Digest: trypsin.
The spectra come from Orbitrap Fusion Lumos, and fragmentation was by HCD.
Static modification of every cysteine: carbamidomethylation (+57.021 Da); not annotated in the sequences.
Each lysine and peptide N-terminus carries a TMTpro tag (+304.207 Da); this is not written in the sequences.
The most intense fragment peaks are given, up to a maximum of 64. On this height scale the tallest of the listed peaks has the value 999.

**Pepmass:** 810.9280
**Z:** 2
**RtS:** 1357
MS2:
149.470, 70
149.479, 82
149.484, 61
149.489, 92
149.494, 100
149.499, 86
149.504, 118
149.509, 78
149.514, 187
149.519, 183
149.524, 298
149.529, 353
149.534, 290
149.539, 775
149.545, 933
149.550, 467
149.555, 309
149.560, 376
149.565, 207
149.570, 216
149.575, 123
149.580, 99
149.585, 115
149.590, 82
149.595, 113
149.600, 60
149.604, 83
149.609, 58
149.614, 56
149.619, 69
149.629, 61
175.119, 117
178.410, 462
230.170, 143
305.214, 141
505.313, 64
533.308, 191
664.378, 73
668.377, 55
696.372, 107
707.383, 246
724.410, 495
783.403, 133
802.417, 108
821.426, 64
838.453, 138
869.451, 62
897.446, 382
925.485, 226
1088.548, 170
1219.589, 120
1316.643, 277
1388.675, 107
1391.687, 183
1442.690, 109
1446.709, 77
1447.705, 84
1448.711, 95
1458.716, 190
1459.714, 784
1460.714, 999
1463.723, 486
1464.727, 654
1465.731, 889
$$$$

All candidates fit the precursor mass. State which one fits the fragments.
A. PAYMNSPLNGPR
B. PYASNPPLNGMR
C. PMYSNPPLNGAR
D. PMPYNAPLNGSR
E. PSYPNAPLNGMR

Candidate C: PMYSNPPLNGAR.

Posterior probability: 99%
Peaks accounted for:
y7: 724.410
b5: 897.446
y7-NH3: 707.383
y9: 925.485
b2: 533.308
y10: 1088.548
tag ion: 305.214
y8: 838.453
b4: 783.403
y11: 1219.589
y1: 175.119
precursor-NH3^2: 802.417
b3: 696.372
a2: 505.313
y8-NH3: 821.426
a5: 869.451
a3: 668.377